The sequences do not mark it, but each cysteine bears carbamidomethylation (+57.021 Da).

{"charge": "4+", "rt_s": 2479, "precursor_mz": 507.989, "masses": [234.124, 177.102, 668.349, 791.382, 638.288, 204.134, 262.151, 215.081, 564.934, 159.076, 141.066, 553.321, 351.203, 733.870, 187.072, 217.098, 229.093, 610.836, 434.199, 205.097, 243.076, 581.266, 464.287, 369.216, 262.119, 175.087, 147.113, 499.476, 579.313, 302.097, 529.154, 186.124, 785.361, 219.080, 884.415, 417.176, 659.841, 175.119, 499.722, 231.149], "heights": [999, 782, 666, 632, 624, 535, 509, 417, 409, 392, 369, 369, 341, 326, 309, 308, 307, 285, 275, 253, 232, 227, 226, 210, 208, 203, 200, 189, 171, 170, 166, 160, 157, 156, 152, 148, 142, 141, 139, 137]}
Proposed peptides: {"NFGEDMDDERLKDLFGK": "99%"}
Mods: none | Monoisotopic mass: 2027.9259 Da | Explained intensity: 60% | Cleavages seen: 11 of 16 | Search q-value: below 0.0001 | Observed mass: 2027.927 Da | Order taken from the database: N1-F2, G3-E4, E9-K12
Peaks accounted for:
- 147.113: y(1)
- 159.076: GE-CO internal
- 177.102: FG-CO internal
- 186.124: y(2)-H2O
- 187.072: GE internal
- 204.134: y(2)
- 205.097: FG internal
- 234.124: a(2)
- 262.119: b(2)
- 302.097: GED internal
- 351.203: y(3)
- 369.216: y(9)^3
- 464.287: y(4)
- 553.321: y(9)^2
- 579.313: y(5)
- 610.836: y(10)^2
- 659.841: y(11)-NH3^2
- 668.349: y(11)^2
- 733.870: y(12)^2
- 791.382: y(13)^2
- 884.415: y(15)^2
Probable co-eluting peptide: GGNFGFGDSR (2+), giving y(1) 175.119, b(3) 229.093, y(2) 262.151, y(4) 434.199, y(5) 581.266, y(6) 638.288, y(7) 785.361

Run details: Taxon: Homo sapiens. Peptides were produced with trypsin as the protease.